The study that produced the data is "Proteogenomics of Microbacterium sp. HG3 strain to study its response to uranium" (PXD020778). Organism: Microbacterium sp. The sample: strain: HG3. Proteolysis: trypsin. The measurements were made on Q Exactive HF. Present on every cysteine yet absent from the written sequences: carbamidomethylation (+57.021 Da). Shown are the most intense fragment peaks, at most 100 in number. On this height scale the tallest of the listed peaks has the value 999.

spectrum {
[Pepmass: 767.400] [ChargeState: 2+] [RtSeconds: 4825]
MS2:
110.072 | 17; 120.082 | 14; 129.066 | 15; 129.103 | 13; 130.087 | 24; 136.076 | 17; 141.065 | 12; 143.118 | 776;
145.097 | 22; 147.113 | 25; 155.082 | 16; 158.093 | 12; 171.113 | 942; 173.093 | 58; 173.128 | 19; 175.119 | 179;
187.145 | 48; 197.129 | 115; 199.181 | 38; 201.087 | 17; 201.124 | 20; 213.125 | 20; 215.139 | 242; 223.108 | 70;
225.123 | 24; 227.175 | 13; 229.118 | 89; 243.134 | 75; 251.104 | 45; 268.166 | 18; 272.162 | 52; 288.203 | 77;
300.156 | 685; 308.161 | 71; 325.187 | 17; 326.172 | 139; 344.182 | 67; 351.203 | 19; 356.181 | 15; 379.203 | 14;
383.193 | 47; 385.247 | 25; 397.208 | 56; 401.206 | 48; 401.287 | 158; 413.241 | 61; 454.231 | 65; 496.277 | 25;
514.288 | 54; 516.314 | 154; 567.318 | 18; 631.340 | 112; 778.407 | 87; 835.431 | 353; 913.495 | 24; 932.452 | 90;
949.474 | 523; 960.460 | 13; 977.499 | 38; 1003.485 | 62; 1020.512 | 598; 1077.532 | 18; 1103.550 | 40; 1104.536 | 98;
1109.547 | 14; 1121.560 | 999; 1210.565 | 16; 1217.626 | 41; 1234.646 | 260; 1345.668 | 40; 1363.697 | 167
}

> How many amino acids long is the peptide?
Residues: 14.

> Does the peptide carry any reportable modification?
None.

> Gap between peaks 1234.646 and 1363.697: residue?
Measured gap 129.051 versus residue mass 129.043: a match to glutamate (E).

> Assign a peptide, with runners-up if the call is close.
AVEITANGFDDIIR
Confidence: confident
Alternatives: none

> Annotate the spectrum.
120.082 = immonium F; 143.118 = a2; 145.097 = int TA-28; 155.082 = int TA-18; 158.093 = y1-17; 171.113 = b2; 173.093 = int TA; 175.119 = y1; 187.145 = int IT-28; 197.129 = int IT-18; 199.181 = int II-28; 201.124 = int VE-28; 215.139 = int IT; 225.123 = int EI-18; 227.175 = int II; 229.118 = int VE; 243.134 = int EI; 272.162 = a3; 288.203 = y2; 300.156 = b3; 326.172 = int EIT-18; 344.182 = int EIT; 385.247 = a4; 401.287 = y3; 413.241 = b4; 496.277 = b5-18; 514.288 = b5; 516.314 = y4; 567.318 = b6-18; 631.340 = y5; 778.407 = y6; 835.431 = y7; 932.452 = y8-17; 949.474 = y8; 1003.485 = y9-17; 1020.512 = y9; 1103.550 = y10-18; 1104.536 = y10-17; 1121.560 = y10; 1217.626 = y11-17; 1234.646 = y11; 1345.668 = y12-18; 1363.697 = y12